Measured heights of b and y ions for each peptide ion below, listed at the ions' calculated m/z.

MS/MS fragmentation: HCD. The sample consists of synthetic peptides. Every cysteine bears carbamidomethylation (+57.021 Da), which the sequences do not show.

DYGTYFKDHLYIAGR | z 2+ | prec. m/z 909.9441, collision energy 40
175.119 / 375 y1
232.140 / 180 y2
279.098 / 559 b2
303.178 / 187 y3
336.119 / 288 b3
415.238 / 56 y7 2+
416.262 / 191 y4
437.167 / 141 b4
579.325 / 421 y5
610.333 / 80 y10 2+
692.409 / 276 y6
829.468 / 1000 y7
944.495 / 425 y8
1072.590 / 284 y9
1219.658 / 217 y10
1382.722 / 80 y11

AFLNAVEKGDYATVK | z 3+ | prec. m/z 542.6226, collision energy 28
147.113 / 40 y1
219.113 / 239 b2
246.181 / 23 y2
332.197 / 24 b3
347.229 / 16 y3
418.266 / 9 y4
441.240 / 15 y8 2+
446.240 / 11 b4
505.761 / 25 y9 2+
517.277 / 6 b5
523.269 / 3 b10 2+
555.295 / 74 y10 2+
581.329 / 38 y5
590.814 / 135 y11 2+
640.320 / 8 b12 2+
647.836 / 396 y12 2+
696.356 / 53 y6
704.378 / 1000 y13 2+
745.388 / 5 b7
753.378 / 77 y7
777.912 / 123 y14 2+
881.473 / 38 y8
1010.515 / 48 y9
1045.531 / 2 b10
1109.584 / 21 y10
1180.621 / 11 y11
1294.664 / 3 y12

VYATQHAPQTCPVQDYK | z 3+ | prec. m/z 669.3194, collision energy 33
147.113 / 121 y1
263.139 / 595 b2
310.176 / 447 y2
334.176 / 67 b3
375.195 / 72 y6 2+
425.203 / 166 y3
435.224 / 15 b4
455.210 / 20 y7 2+
498.749 / 17 b9 2+
549.272 / 20 b10 2+
553.262 / 231 y4
618.290 / 117 y10 2+
652.330 / 77 y5
653.808 / 19 y11 2+
700.341 / 57 b6
722.338 / 144 y12 2+
749.383 / 1000 y6
771.378 / 218 b7
786.367 / 18 y13 2+
836.891 / 99 y14 2+
872.410 / 399 y15 2+
909.413 / 224 y7
953.941 / 201 y16 2+
996.490 / 77 b9
1010.461 / 222 y8
1097.537 / 13 b10
1235.573 / 858 y10
1306.610 / 208 y11
1443.669 / 36 y12

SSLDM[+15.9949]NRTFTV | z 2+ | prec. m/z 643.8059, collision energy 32
118.086 / 212 y1
175.071 / 467 b2
219.134 / 1000 y2
288.155 / 41 b3
366.202 / 34 y3
403.182 / 126 b4
410.685 / 44 b7 2+
461.208 / 80 b8 2+
534.743 / 21 b9 2+
550.218 / 16 b5
556.774 / 15 y9 2+
585.266 / 26 b10 2+
623.351 / 192 y5
737.394 / 428 y6
884.429 / 415 y7
921.409 / 277 b8
999.456 / 884 y8
1068.478 / 377 b9
1112.541 / 193 y9
1169.526 / 76 b10
1199.573 / 20 y10

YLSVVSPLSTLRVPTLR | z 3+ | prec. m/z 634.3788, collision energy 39
175.119 / 304 y1
277.155 / 225 b2
288.203 / 22 y2
364.187 / 85 b3
371.240 / 12 y6 2+
389.251 / 6 y3
427.782 / 15 y7 2+
478.306 / 14 y8 2+
486.303 / 106 y4
521.822 / 30 y9 2+
578.364 / 17 y10 2+
585.372 / 62 y5
626.890 / 241 y11 2+
670.406 / 411 y12 2+
719.941 / 574 y13 2+
741.473 / 8 y6
769.475 / 191 y14 2+
812.991 / 1000 y15 2+
869.533 / 75 y16 2+
955.605 / 5 y8
1042.637 / 8 y9
1252.774 / 19 y11
1438.874 / 5 y13

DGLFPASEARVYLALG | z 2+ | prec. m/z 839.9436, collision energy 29
173.056 / 31 b2
189.123 / 166 y2
260.160 / 57 y3
286.140 / 1000 b3
373.245 / 31 y4
433.208 / 189 b4
522.759 / 7 b10 2+
536.308 / 7 y5
572.293 / 38 b11 2+
601.298 / 18 b6
623.843 / 196 y12 2+
653.825 / 93 b12 2+
697.377 / 121 y13 2+
710.367 / 115 b13 2+
745.886 / 119 b14 2+
791.477 / 30 y7
802.428 / 12 b15 2+
862.515 / 55 y8
991.557 / 40 y9
1044.511 / 23 b10
1078.589 / 87 y10
1143.579 / 55 b11
1149.626 / 78 y11
1246.679 / 912 y12
1306.643 / 60 b12
1393.747 / 38 y13
1419.727 / 42 b13
1490.764 / 41 b14

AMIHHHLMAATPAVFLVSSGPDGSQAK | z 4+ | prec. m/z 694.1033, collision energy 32
147.113 / 140 y1
351.674 / 86 y7 2+
420.719 / 58 b7 2+
490.262 / 167 y5
521.757 / 62 b9 2+
557.276 / 141 b10 2+
605.289 / 55 y6
607.800 / 271 b11 2+
656.326 / 59 b12 2+
691.845 / 1000 b13 2+
702.342 / 295 y7
741.379 / 847 b14 2+
759.363 / 348 y8
814.913 / 452 b15 2+
846.395 / 277 y9
933.427 / 484 y10
971.470 / 77 b8
1032.496 / 140 y11
1113.544 / 74 b10
1214.592 / 127 b11

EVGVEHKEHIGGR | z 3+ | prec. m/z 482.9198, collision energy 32
175.119 / 170 y1
229.118 / 66 b2
270.156 / 57 y5 2+
286.140 / 42 b3
289.162 / 284 y3
334.677 / 29 y6 2+
390.206 / 21 b7 2+
398.725 / 128 y7 2+
402.246 / 245 y4
467.254 / 437 y8 2+
514.251 / 95 b5
531.776 / 259 y9 2+
581.310 / 80 y10 2+
608.309 / 366 b11 2+
609.821 / 1000 y11 2+
659.355 / 63 y12 2+
668.347 / 231 y6
779.405 / 49 b7
796.442 / 206 y7
933.501 / 33 y8
1062.544 / 21 y9

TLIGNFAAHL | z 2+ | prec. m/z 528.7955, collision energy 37
132.102 / 456 y1
215.139 / 996 b2
269.161 / 1000 y2
340.198 / 334 y3
411.235 / 246 y4
558.303 / 118 y5
672.346 / 115 y6
729.368 / 598 y7
842.452 / 357 y8

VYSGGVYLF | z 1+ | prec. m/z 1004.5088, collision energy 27
166.086 / 14 y1
263.139 / 179 b2
279.170 / 96 y2
350.171 / 63 b3
407.193 / 24 b4
442.234 / 108 y3
464.214 / 1000 b5
541.302 / 18 y4
563.282 / 812 b6
598.324 / 10 y5
655.345 / 21 y6
726.346 / 442 b7
742.377 / 50 y7
839.430 / 256 b8
905.440 / 15 y8